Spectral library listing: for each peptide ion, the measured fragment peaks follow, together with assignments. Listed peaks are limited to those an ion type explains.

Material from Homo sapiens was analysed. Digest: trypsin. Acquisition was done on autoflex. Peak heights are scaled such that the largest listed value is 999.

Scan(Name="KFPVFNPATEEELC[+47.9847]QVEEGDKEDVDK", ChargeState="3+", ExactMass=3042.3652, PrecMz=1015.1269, masses=[262.138, 455.264, 472.290, 517.735, 582.256, 622.774, 631.782, 695.820, 733.398, 743.373, 751.880, 882.899, 884.451, 892.379, 905.423, 956.895, 1009.112, 1017.449, 1034.473, 1069.962, 1146.982, 1155.994, 1284.564, 1384.598, 1449.631], heights=[233, 310, 196, 336, 999, 218, 453, 453, 296, 225, 197, 205, 225, 220, 820, 218, 186, 388, 154, 183, 319, 163, 202, 160, 183], annotation=["y(2)", "b(4)-NH3", "b(4)", "y(9)++", "y(10)++", "y(11)-H2O++", "y(11)++", "y(12)++", "b(6)", "b(13)-NH3++", "b(13)++", "b(15)-NH3++", "b(8)-NH3", "y(15)++", "y(8)", "y(16)++", "p-H2O+++", "y(9)-NH3", "y(9)", "b(18)++", "b(20)-H2O++", "b(20)++", "b(22)++", "y(24)++", "y(25)-NH3++"])
Confidence: 85%

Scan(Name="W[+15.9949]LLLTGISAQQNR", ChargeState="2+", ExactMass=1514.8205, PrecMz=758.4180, masses=[288.169, 298.155, 316.163, 411.237, 417.221, 429.251, 524.323, 542.329, 545.276, 616.317, 625.367, 643.375, 682.400, 700.397, 703.347, 749.408, 816.430, 873.450, 957.478, 974.500, 1087.583, 1183.641, 1200.669, 1313.757], heights=[243, 195, 261, 352, 55, 91, 182, 103, 162, 95, 127, 89, 45, 89, 718, 597, 297, 850, 72, 999, 548, 49, 323, 53], annotation=["a(2)", "b(2)-H2O", "b(2)", "b(3)-H2O", "y(3)", "b(3)", "b(4)-H2O", "b(4)", "y(4)", "y(5)", "b(5)-H2O", "b(5)", "b(6)-H2O", "b(6)", "y(6)", "p-H2O++", "y(7)", "y(8)", "y(9)-NH3", "y(9)", "y(10)", "y(11)-NH3", "y(11)", "y(12)"])
Confidence: 90%